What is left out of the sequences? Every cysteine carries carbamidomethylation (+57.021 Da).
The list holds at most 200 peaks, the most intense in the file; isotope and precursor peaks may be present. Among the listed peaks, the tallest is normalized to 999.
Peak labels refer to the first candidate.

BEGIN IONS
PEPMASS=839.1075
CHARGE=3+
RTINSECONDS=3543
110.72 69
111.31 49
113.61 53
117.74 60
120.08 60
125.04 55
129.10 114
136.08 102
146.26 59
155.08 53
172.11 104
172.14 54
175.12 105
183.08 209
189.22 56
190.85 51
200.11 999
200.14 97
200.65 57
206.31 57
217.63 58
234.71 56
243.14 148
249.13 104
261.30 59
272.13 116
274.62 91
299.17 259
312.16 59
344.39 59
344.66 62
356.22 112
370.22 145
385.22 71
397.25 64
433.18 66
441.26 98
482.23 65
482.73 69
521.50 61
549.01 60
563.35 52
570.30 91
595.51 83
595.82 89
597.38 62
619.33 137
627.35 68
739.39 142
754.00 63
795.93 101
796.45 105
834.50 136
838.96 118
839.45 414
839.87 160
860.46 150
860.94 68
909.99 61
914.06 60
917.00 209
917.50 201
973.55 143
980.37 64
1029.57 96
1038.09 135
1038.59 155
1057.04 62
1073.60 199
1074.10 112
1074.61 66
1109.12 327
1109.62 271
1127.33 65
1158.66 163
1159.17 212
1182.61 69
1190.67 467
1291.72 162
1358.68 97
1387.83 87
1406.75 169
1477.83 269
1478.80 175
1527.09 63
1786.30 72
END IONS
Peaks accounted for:
m/z 172.11: a2+
m/z 175.12: y1+
m/z 183.08: b2-NH3+
m/z 200.11: b2+
m/z 299.17: b3+
m/z 796.45: b8+
Likeliest peptide: AQVAAEILEIADTPSGDKTSLETR
Estimated confidence: weak

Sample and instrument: Taxon: Homo sapiens. For these spectra the fragmentation method was HCD.